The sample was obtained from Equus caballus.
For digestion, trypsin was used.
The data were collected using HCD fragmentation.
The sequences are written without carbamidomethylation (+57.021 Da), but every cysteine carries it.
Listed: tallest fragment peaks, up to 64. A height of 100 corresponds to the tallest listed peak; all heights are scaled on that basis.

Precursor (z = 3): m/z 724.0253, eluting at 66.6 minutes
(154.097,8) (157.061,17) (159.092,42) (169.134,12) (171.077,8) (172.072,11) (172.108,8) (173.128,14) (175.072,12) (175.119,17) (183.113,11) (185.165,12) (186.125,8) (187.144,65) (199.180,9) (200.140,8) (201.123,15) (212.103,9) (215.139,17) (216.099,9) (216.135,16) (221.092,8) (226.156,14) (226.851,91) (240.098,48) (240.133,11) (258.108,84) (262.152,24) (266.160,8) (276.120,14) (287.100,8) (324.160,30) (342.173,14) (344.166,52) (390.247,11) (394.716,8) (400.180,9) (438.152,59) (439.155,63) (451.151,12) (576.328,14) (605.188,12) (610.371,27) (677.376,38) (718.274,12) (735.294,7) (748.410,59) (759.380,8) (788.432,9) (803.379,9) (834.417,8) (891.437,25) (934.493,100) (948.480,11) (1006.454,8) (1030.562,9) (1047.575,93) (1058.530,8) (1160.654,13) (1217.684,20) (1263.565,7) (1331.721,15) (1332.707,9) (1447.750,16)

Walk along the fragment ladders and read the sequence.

With m/z 724.0253 and charge 3+, the precursor has a neutral mass of 2169.054 Da.

Reading the y ions from the C-terminus, with water plus a proton (19.018) as the start:
y1 175.119: +156.101 = R
y2 262.152: +87.033 = S
y3 390.247: +128.095 = K
y4 576.328: +186.081 = W
y5 677.376: +101.048 = T
y6 748.410: +71.034 = A
y7 934.493: +186.083 = W
y8 1047.575: +113.082 = L/I
y9 1160.654: +113.079 = L/I
y10 1217.684: +57.030 = G
y11 1332.707: +115.023 = perhaps D
y12 1447.750: +115.043 = D
What is left from the last y ion to MH+: 722.31 = an unread stretch

Reading from the N-terminal end, the b series starts at a proton (1.007):
b2 175.072: +174.065 = perhaps S + S
b3 276.120: +101.048 = T

Joining the ladders at b 276.120 and y 1447.750: 447.20 = an unread stretch

The steps fix <gap 174.065>T<gap 447.20>D<gap 115.023>GLLWATWKSR, where a mass stands for residues that they leave open. I and L are not distinguished.

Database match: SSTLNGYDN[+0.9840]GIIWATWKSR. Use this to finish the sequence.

SS accounts for the 174.065 gap (calc. 174.064).
LNGY accounts for the 447.20 gap (calc. 447.212).
N[+0.9840] accounts for the 115.023 gap (calc. 115.027).
Whole peptide: calculated 2169.049 Da, measured 2169.054.

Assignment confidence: fairly high, 85%
Ion assignments: 157.061 b2-H2O, 159.092 immonium W, 172.072 NG internal, 175.072 b2, 175.119 y1, 187.144 TL-CO internal, 215.139 TL internal, 216.135 KS internal, 221.092 GY internal, 258.108 b3-H2O, 262.152 y2, 276.120 b3, 390.247 y3, 451.151 GYDN[+0.9840] internal, 576.328 y4, 677.376 y5, 748.410 y6, 834.417 y14 2+, 891.437 y15 2+, 934.493 y7, 1047.575 y8, 1160.654 y9, 1217.684 y10, 1332.707 y11, 1447.750 y12